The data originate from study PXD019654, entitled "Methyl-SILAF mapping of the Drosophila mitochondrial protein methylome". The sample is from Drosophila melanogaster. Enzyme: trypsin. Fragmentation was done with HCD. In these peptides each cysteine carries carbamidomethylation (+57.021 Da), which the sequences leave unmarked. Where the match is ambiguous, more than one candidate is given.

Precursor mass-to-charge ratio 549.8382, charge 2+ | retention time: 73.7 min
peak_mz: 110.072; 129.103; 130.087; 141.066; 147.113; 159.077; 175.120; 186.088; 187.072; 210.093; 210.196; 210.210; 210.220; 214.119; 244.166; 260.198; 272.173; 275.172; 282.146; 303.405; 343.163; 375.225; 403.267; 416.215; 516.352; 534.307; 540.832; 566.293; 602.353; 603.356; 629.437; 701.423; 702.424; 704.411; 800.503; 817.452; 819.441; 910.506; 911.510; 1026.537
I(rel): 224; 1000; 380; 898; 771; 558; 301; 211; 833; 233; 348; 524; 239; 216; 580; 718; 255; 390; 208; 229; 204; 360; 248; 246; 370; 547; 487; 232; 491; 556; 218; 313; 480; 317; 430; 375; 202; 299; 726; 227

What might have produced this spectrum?
QGLGNIIKGAK, 99%

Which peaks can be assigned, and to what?
y1-H2O 129.103
y1-NH3 130.087
y1 147.113
b2 186.088
y3 275.172
b3-NH3 282.146
y4 403.267
y5 516.352
prec-H2O^2 540.832
b6-NH3 566.293
y6 629.437
y8 800.503